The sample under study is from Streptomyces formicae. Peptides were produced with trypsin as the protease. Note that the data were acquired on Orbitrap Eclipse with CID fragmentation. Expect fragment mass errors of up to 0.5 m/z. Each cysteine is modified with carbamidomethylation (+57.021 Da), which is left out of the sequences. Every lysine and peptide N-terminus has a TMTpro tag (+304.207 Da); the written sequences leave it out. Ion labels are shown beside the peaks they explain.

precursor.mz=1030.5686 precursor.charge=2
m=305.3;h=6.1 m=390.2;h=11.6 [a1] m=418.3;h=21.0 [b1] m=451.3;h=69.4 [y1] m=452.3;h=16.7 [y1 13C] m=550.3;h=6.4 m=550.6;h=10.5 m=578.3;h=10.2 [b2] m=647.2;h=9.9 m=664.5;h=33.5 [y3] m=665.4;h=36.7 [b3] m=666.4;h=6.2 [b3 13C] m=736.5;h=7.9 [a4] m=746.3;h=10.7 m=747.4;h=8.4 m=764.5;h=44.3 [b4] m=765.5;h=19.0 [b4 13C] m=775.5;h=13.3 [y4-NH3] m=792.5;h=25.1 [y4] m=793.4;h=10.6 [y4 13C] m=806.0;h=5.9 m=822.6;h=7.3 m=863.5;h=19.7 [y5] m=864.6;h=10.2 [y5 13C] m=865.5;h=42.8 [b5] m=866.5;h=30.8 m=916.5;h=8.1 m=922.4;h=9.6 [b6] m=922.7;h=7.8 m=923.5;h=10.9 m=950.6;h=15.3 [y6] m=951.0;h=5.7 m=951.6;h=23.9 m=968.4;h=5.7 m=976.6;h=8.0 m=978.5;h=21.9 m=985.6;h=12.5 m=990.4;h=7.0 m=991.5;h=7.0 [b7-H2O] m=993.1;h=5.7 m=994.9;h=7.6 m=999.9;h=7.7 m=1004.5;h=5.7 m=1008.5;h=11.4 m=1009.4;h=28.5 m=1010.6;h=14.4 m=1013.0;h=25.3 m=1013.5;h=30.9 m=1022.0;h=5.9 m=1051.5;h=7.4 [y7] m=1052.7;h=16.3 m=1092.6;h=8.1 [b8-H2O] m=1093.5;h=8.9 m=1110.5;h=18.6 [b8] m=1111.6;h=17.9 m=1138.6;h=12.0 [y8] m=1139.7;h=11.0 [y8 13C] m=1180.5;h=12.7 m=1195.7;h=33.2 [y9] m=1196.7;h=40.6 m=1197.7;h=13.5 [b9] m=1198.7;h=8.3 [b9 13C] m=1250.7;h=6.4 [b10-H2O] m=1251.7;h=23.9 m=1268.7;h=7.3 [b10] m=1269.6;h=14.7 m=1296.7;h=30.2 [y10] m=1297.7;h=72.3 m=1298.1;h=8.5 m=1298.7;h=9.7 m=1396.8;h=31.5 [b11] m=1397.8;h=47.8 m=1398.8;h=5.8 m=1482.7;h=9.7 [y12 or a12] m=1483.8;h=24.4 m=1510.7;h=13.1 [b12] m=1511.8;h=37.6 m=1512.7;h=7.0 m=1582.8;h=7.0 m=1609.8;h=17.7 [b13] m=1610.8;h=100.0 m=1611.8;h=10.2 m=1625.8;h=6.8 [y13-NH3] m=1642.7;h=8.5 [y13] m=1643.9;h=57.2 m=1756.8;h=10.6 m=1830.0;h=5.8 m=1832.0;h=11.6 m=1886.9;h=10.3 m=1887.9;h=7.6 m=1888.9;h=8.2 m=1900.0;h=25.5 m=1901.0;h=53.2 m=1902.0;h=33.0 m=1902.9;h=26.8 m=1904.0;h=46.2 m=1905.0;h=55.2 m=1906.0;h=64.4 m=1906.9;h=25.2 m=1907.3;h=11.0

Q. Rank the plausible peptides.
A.
* LCSVTGSTSAQNVK	secure

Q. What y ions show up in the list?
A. y1, y3, y4, y5, y6, y7, y8, y9, y10 and y13.